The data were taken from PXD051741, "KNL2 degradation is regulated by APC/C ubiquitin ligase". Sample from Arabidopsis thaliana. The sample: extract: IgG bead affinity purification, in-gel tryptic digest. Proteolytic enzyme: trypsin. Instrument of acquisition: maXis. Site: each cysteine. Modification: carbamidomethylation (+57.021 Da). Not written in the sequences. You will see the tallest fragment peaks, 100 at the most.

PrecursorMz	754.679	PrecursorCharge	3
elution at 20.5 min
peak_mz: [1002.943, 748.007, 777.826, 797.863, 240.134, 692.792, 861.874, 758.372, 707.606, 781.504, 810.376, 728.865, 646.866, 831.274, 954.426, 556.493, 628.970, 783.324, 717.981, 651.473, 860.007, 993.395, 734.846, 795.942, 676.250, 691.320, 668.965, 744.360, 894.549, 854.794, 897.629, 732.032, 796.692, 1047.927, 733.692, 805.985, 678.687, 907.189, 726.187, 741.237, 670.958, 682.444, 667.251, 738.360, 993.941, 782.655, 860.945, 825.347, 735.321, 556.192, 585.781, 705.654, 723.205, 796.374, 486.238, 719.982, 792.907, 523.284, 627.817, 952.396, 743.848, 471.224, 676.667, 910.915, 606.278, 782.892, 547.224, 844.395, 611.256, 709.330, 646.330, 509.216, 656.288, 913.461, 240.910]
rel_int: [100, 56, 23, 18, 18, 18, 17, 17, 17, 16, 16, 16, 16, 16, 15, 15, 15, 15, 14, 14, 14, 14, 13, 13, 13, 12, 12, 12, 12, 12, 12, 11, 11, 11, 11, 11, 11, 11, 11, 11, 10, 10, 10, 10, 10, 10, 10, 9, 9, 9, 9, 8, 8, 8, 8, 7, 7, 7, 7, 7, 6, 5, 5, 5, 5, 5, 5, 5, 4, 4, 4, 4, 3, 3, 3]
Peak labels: y(5) 606.278; y(6) +E 735.321; y(8) +EE 993.395; y(10) 2+ +EV 611.256; y(16) 2+ 910.915; y(17) 2+ +S 954.426; y(18) 2+ +P 1002.943; y(18) 3+ 668.965; b(11) 2+ 585.781; y(18)-H2O 2+ 993.941; b(2)-H2O 240.134; b(5)-H2O 523.284; b(13)-NH3 2+ 691.320
Best match: EKPSVAEGDKEVEEEDNETK
ID confidence: very likely
Other possibilities: n/a
Modified residues: none
Chemical formula: C92H148N24O42
Share of listed intensity explained: 24%
Bonds covered: 8 of 19
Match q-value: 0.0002